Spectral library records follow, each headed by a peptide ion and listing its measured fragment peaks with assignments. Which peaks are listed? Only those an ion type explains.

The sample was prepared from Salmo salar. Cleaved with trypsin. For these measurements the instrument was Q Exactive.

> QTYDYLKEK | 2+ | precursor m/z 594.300
258.144 810 y2-H2O+
276.154 721 y2+
279.097 990 internal YD
386.238 199 y3-H2O+
392.184 205 internal DYL
404.250 845 y3+
442.160 467 internal YDY
490.193 938 b4-H2O+
491.177 987 b4-NH3+
512.741 208 b8-NH3++
517.337 687 y4+
585.791 999 prec-NH3++
653.254 636 b5-H2O+
680.398 935 y5+
766.341 500 b6-H2O+
795.428 781 y6+
894.448 170 b7-H2O+
895.423 179 b7-NH3+
958.490 851 y7+
Assignment confidence: 99%